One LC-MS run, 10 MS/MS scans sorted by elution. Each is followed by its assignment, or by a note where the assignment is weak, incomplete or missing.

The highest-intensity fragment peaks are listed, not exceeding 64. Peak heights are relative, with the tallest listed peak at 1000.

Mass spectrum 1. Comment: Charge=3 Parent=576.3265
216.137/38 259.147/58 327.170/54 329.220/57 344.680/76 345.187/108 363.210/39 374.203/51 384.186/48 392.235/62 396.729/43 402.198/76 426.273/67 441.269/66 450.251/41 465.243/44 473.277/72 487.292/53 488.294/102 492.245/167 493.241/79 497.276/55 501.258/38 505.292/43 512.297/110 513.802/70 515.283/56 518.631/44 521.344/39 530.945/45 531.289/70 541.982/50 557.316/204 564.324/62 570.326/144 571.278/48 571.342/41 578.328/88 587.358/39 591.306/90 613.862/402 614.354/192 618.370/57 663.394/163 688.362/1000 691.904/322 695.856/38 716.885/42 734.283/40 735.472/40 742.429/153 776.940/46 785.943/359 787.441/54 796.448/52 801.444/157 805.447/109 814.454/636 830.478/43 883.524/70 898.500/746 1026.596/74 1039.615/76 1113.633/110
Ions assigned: 492.245 y4, 591.306 y5 +V, 688.362 y6 +P, 344.680 y6 2+, 801.444 y7 +L, 898.500 y8 +P, 1026.596 y9 +K, 513.802 y9 2+, 1113.633 y10 +S, 557.316 y10 2+, 613.862 y11 2+ +L, 663.394 y12 2+ +V, 691.904 y13 2+ +G, 742.429 y14 2+ +T, 785.943 y15 2+ +S, 814.454 y16 2+ +G, 402.198 b5, 614.354 b7 +VL, 1039.615 b11, 618.370 b13 2+ +PV, 776.940 b16 2+ +SSE(me), 505.292 y9-NH3 2+, 805.447 y16-H2O 2+, 327.170 b4-H2O, 384.186 b5-H2O, 216.137 a3, 374.203 a5, 570.326 parent-H2O 3+, 329.220 LSK internal, 426.273 LSKP internal
Putative IDs: {"VGSTGVLSKPLPVSSE(me)R": "moderate", "VGSTGVLSKPLPVSSER(me)": "very weak"}

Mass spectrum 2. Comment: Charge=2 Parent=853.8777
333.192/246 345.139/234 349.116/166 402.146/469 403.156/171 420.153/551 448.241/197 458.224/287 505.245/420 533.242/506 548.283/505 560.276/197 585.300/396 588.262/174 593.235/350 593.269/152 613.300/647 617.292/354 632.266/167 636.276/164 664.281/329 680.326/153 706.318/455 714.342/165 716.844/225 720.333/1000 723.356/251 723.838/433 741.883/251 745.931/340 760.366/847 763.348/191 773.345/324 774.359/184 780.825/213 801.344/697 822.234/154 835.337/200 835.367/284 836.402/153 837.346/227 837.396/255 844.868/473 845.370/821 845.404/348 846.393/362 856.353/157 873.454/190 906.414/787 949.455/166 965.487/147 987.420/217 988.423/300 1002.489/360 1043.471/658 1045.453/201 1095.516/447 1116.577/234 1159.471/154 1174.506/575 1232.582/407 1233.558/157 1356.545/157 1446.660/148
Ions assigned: 333.192 y2 +WK, 548.283 y4 +SQ, 720.333 y6 +GN(deam), 906.414 y7 +W, 1043.471 y8 +H, 1174.506 y9 +M, 349.116 b3 +C(cam)TS, 420.153 b4 +A, 533.242 b5 +I, 664.281 b6 +M, 801.344 b7 +H, 987.420 b8 +W, 1159.471 b10 +GN(deam), 780.825 b13 2+ +SQW, 402.146 b4-H2O, 1356.545 b12-H2O, 505.245 a5, 773.345 a7, 844.868 parent-H2O 2+, 845.370 parent-NH3 2+
Putative IDs: {"C(cam)TSAIMHWGN(deam)SQWK": "very strong"}
Mods: carbamidomethylation on C1 and deamidation on N10 | Monoisotopic mass: 1705.7341 Da | Precursor mass error: +4.0 ppm | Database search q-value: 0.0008

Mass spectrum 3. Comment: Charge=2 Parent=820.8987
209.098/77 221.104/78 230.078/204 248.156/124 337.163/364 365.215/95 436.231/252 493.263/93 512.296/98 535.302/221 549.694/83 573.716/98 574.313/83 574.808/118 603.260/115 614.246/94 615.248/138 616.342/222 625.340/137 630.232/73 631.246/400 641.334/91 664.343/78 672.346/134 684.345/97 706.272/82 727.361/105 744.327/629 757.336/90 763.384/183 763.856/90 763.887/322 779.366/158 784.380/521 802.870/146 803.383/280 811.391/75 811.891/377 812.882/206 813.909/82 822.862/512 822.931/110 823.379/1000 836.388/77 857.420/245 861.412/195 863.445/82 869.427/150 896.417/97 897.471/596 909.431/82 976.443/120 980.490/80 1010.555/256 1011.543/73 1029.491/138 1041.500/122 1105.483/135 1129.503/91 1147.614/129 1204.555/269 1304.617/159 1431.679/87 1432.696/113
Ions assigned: 248.156 y2 +TK, 727.361 y7, 784.380 y8 +G, 897.471 y9 +L, 1010.555 y10 +I, 1147.614 y11 +H, 574.313 y11 2+, 763.384 y14 2+ +NYT, 230.078 b2 +N(deam)N, 631.246 b5 +YTH, 744.327 b6 +I, 857.420 b7 +L, 896.417 b8-H2O, 811.891 parent-H2O 2+, 763.887 y14 2+ isotope
Putative IDs: {"N(deam)NYTHILGGSSTFTK": "moderate", "NN(deam)YTHILGGSSTFTK": "very weak"}
Probable co-eluting peptide: AHQVVEDGYEFFAK [z=2] - 337.163 b3, 365.215 y3, 436.231 b4, 535.302 b5, 641.334 y5, 664.343 b6, 779.366 b7, 836.388 b8, 861.412 y7, 976.443 y8, 1105.483 y9, 1204.555 y10, 1431.679 y12

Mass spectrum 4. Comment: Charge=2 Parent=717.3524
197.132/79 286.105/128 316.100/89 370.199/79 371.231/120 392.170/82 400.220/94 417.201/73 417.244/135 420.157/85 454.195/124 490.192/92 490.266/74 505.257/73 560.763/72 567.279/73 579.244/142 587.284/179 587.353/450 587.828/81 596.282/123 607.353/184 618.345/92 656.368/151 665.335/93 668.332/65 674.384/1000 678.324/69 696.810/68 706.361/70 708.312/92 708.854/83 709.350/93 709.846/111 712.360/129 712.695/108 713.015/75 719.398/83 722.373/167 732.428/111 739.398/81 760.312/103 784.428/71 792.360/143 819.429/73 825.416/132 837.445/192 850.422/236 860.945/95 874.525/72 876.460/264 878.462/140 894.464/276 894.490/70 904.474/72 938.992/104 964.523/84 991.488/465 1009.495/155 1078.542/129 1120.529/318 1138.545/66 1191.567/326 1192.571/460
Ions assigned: no assignments
Putative IDs: none found

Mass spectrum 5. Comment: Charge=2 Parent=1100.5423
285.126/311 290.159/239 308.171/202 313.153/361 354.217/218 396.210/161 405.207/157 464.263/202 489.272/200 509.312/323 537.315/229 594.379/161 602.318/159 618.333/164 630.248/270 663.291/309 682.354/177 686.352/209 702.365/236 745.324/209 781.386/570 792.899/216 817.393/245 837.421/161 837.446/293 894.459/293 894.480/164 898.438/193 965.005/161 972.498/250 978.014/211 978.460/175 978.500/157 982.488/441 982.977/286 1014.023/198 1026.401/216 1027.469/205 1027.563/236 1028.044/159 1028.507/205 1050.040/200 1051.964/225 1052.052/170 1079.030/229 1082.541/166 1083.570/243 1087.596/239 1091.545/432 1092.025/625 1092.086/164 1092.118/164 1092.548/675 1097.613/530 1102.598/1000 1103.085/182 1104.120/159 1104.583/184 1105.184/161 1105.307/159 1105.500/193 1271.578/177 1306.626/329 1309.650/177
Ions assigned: no assignments
Putative IDs: unassigned

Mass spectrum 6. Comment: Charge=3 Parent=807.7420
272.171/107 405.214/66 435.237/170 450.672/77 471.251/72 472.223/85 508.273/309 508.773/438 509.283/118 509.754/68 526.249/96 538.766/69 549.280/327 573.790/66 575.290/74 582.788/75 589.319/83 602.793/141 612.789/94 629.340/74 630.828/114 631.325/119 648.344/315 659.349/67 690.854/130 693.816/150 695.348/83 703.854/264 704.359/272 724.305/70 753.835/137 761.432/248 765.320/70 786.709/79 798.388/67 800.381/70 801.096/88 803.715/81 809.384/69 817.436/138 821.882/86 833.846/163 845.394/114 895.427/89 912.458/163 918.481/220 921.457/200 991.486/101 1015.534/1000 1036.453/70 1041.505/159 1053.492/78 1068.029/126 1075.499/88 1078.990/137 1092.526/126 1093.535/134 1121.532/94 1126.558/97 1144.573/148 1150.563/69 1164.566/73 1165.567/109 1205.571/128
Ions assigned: 589.319 y5, 704.359 y6 +D, 817.436 y7 +L, 918.481 y8 +T, 1015.534 y9 +P, 508.273 y9 2+, 1144.573 y10 +E, 629.340 y11 2+ +I, 526.249 b10 2+, 1164.566 b11 +L, 582.788 b11 2+, 703.854 b13 2+ +IE, 1126.558 y10-H2O, 573.790 b11-H2O 2+, 630.828 b12-NH3 2+, 695.348 b13-NH3 2+, 471.251 LDEL internal, 631.325 b12-NH3 2+ isotope
Putative IDs: {"GSKPPPDGWD(me)LIEPTLDELE(me)GK": "very weak", "GSKPPPD(me)GWDLIEPTLDELE(me)GK": "very weak", "GSKPPPDGWD(me)LIEPTLDE(me)LEGK": "very weak", "GSKPPPD(me)GWDLIEPTLDE(me)LEGK": "very weak"}

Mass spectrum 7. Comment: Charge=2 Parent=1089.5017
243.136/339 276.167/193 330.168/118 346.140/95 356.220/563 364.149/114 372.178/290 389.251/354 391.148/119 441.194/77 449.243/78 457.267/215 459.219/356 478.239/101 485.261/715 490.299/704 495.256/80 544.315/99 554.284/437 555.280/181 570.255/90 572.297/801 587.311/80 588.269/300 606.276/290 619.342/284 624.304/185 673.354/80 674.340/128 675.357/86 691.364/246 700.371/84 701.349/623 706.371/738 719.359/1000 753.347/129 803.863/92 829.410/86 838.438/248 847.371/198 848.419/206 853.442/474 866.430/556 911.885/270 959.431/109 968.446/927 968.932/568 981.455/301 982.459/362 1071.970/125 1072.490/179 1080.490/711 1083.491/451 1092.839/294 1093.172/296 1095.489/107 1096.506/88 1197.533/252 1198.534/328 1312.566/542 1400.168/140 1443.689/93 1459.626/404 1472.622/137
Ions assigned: 276.167 y2 +TR, 389.251 y3 +L, 490.299 y4 +T, 619.342 y5 +E, 706.371 y6 +S, 853.442 y7 +F, 1083.491 y9 +DD, 1197.533 y10 +N, 1312.566 y11 +D, 1459.626 y12 +F, 803.863 y13 2+ +F, 847.371 y14 2+ +S, 911.885 y15 2+ +E, 968.446 y16 2+ +I, 243.136 b2 +IE, 356.220 b3 +I, 485.261 b4 +E, 572.297 b5 +S, 719.359 b6 +F, 866.430 b7 +F, 981.455 b8 +D, 1095.489 b9 +N, 1472.622 b12 +DDF, 959.431 y16-H2O 2+, 554.284 b5-H2O, 701.349 b6-H2O, 848.419 b7-H2O, 457.267 a4, 691.364 a6, 838.438 a7, 1080.490 parent-H2O 2+, 330.168 IES internal, 346.140 ESF-H2O internal, 364.149 ESF internal, 372.178 EIE internal, 982.459 b8 isotope, 1198.534 y10 isotope
Putative IDs: {"IEIESFFDNDDFSETLTR": "moderate"}

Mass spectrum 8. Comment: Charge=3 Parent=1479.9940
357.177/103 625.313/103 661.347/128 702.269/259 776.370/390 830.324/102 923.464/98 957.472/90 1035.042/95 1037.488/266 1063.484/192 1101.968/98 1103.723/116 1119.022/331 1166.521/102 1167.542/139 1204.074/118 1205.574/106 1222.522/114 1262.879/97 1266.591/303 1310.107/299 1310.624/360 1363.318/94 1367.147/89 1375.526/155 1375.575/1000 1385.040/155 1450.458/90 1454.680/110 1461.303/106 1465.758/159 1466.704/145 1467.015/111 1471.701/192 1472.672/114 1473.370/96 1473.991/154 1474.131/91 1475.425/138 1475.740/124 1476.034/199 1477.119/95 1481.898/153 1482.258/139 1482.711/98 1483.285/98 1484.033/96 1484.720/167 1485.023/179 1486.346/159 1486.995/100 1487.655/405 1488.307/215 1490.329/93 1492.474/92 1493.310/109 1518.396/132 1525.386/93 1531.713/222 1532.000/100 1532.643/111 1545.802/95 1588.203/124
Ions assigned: no assignments
Putative IDs: unidentified

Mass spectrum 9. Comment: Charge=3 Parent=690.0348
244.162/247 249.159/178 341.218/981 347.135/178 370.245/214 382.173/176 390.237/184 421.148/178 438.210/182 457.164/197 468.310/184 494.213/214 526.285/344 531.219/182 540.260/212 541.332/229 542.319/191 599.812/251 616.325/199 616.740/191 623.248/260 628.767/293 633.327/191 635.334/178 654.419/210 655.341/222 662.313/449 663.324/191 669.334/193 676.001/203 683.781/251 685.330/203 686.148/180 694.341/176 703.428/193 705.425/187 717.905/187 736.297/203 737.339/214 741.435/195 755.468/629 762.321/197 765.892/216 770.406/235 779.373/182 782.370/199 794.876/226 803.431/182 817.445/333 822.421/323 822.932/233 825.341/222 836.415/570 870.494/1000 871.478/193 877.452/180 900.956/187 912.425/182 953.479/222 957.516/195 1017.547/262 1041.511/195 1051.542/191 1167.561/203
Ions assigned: no assignments
Putative IDs: none found

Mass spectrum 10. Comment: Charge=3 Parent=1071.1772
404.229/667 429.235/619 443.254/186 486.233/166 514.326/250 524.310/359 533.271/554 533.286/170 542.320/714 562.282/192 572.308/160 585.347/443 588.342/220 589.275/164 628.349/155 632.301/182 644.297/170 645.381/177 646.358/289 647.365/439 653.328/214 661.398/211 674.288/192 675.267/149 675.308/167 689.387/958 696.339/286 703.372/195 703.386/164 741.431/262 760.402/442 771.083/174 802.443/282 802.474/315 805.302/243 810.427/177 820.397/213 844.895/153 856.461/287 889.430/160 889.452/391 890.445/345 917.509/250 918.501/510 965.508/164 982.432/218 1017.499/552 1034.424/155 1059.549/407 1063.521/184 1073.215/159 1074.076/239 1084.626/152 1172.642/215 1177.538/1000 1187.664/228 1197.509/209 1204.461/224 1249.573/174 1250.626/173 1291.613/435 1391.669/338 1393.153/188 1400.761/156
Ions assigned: no assignments
Putative IDs: not identified

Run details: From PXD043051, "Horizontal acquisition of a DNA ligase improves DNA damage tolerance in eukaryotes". organism=Adineta vaga. The sample: material: whole animal soluble protein extract. The enzyme used for digestion was trypsin. Tandem mass spectra were obtained on timsTOF Pro.